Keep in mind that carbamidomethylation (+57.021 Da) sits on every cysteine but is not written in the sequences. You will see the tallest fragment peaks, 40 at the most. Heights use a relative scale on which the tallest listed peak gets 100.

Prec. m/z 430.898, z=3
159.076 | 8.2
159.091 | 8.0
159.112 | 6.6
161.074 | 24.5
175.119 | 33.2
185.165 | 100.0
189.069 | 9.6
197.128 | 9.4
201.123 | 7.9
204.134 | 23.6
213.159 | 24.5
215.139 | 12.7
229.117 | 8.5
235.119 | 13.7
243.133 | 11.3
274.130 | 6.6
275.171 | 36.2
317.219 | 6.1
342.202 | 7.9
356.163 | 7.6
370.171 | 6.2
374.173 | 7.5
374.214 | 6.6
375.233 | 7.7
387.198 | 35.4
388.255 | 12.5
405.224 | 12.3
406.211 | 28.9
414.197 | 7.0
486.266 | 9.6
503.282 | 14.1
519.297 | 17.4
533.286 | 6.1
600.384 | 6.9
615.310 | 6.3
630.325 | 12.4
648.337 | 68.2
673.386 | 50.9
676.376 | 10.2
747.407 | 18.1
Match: HPGLISAEVPDR, probability 99%
Intensity explained: 19%; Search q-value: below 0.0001; Protein: Hydrolase, alpha/beta fold family (SPOA0436, Q5LKE5); Position in protein: 242-253; Precursor neutral mass: 1289.672 Da; Order taken from the database: H1-P2, G3-L4, I5-A7, P10-D11
Assignments:
159.076 | 8.2 ?
159.091 | 8.0 ?
159.112 | 6.6 ?
161.074 | 24.5 ?
175.119 | 33.2 y1
185.165 | 100.0 ?
189.069 | 9.6 ?
197.128 | 9.4 ?
201.123 | 7.9 ?
204.134 | 23.6 ?
213.159 | 24.5 ?
215.139 | 12.7 ?
229.117 | 8.5 ?
235.119 | 13.7 b2
243.133 | 11.3 ?
274.130 | 6.6 b3-H2O
275.171 | 36.2 ?
317.219 | 6.1 ?
342.202 | 7.9 ?
356.163 | 7.6 ?
370.171 | 6.2 y3-NH3
374.173 | 7.5 ?
374.214 | 6.6 ?
375.233 | 7.7 ?
387.198 | 35.4 y3
388.255 | 12.5 ?
405.224 | 12.3 b4
406.211 | 28.9 ?
414.197 | 7.0 ?
486.266 | 9.6 y4
503.282 | 14.1 ?
519.297 | 17.4 ?
533.286 | 6.1 ?
600.384 | 6.9 ?
615.310 | 6.3 y5
630.325 | 12.4 ?
648.337 | 68.2 ?
673.386 | 50.9 ?
676.376 | 10.2 b7
747.407 | 18.1 ?
Apparently also in the isolation window: GMGIDAGLK (2+, m/z 431.23): b2 189.069, y3 317.219, y4 388.255, y5 503.282, y7 673.386

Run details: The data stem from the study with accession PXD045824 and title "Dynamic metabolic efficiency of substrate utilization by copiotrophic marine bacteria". The study covers Alteromonas macleodii and Ruegeria pomeroyi DSS-3. Sample details: strain: DSS-3; material: cells; medium: acetate. The protease used was trypsin. The instrument used was Orbitrap Fusion.